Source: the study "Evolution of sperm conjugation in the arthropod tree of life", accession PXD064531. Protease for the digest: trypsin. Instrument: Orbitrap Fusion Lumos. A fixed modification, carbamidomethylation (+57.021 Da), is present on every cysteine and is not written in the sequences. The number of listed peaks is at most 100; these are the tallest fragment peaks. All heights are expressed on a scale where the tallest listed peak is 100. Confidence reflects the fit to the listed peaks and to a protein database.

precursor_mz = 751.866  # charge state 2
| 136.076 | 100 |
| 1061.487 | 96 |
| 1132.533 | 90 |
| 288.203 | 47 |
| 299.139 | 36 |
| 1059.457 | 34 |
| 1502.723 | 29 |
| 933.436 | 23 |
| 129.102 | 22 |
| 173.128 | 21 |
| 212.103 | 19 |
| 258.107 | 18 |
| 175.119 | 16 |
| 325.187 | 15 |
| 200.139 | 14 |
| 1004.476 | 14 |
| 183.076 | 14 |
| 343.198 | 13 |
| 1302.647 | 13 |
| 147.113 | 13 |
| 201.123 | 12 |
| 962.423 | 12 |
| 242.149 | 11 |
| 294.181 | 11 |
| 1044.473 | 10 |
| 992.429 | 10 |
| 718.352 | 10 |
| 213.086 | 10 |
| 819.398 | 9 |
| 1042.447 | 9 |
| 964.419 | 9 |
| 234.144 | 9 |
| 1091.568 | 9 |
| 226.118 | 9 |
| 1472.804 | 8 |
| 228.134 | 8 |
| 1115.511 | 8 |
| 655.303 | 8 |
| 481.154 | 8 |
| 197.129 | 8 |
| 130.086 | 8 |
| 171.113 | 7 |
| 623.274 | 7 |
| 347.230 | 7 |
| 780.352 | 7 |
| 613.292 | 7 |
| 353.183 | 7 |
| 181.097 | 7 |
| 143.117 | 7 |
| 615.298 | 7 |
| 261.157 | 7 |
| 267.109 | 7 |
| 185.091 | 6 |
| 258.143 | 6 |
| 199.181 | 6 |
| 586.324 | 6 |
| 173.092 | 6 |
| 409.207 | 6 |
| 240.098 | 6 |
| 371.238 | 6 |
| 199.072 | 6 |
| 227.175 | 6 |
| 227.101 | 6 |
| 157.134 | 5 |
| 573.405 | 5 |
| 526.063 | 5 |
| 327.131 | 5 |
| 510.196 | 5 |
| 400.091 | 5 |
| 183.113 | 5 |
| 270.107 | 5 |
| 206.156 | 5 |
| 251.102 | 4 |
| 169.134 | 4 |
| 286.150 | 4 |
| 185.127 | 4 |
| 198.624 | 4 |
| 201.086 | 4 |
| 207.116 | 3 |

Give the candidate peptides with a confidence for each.
EAGLAGANTWEDLR
Reliability: firm, 99%
Close rivals: -

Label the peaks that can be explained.
- 173.092: a2
- 175.119: y1
- 183.076: b2-H2O
- 201.086: b2
- 240.098: b3-H2O
- 242.149: int(AGL)
- 258.107: b3
- 288.203: y2
- 353.183: b4-H2O
- 718.352: y5
- 819.398: y6
- 933.436: y7
- 1004.476: y8
- 1044.473: y9-NH3
- 1061.487: y9
- 1115.511: y10-NH3
- 1132.533: y10
- 1302.647: y12
- 1502.723: prec

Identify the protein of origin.
glutathione transferase (g.21521, A0A1B6F796, Cuerna arida), residues 76 to 89; number of other genes with the same peptide: 1.

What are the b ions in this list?
b2 and b3.

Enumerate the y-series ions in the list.
y1, y2, y5, y6, y7, y8, y9, y10 and y12.